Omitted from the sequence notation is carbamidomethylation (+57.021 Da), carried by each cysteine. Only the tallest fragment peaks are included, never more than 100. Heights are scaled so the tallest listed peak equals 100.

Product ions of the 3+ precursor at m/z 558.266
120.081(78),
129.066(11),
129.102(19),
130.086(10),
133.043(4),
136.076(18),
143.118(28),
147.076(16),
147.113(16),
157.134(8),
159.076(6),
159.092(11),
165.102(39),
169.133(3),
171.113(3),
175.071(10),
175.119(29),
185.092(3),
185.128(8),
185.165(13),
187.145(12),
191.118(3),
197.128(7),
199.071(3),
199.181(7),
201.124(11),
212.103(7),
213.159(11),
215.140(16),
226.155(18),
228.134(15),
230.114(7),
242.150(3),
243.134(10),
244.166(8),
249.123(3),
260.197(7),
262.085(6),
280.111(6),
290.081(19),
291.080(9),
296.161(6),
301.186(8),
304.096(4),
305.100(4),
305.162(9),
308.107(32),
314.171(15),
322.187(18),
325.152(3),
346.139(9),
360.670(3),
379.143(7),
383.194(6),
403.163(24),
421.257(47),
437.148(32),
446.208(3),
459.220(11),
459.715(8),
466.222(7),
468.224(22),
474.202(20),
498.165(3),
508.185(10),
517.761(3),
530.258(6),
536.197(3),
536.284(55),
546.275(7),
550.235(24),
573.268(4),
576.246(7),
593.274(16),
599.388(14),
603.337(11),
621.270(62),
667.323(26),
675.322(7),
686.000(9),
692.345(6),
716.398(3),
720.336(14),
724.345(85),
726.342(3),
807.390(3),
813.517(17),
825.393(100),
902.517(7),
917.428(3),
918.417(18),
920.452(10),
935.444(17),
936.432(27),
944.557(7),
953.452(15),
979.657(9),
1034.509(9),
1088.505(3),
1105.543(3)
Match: FCELAVQTGMDVFR
P(correct): 99%
Other possibilities: nothing close
PTMs: only the fixed ones
Calculated mass: 1671.7749 Da
Matched intensity: 65%
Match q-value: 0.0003
Precursor neutral mass: 1671.776 Da
Order not fixed by the main ion series: F1-C2
Ion assignments:
| m/z | ion |
|---|---|
| 175.119 | y1 |
| 322.187 | y2 |
| 421.257 | y3 |
| 536.284 | y4 |
| 667.323 | y5 |
| 724.345 | y6 |
| 825.393 | y7 |
| 953.452 | y8 |
| 308.107 | b2 |
| 437.148 | b3 |
| 550.235 | b4 |
| 621.270 | b5 |
| 720.336 | b6 |
| 305.162 | y2-NH3 |
| 807.390 | y7-H2O |
| 935.444 | y8-H2O |
| 936.432 | y8-NH3 |
| 468.224 | y8-H2O^2+ |
| 1034.509 | y9-H2O |
| 517.761 | y9-H2O^2+ |
| 1105.543 | y10-H2O |
| 280.111 | a2 |
| 593.274 | a5 |
| 692.345 | a6 |
| 143.118 | internal AV-CO |
| 157.134 | internal LA-CO |
| 159.076 | internal TG |
| 171.113 | internal AV |
| 185.128 | internal LA |
| 212.103 | internal QT-H2O |
| 215.140 | internal EL-CO |
| 228.134 | internal VQ |
| 230.114 | internal QT |
| 243.134 | internal EL |
| 262.085 | internal CE-CO |
| 290.081 | internal CE |
| 296.161 | internal ELA-H2O |
| 304.096 | internal GMD |
| 314.171 | internal ELA |
| 403.163 | internal CEL |
| 474.202 | internal CELA |
| 120.081 | Imm-F |
| 133.043 | Imm-C(cam) |

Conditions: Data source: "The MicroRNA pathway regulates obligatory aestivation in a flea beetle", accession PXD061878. The sample is from Psylliodes chrysocephalus. Sample conditions: material: whole body, adult females (pool of 4). The digesting enzyme was trypsin. Spectra were recorded on Q Exactive using HCD fragmentation.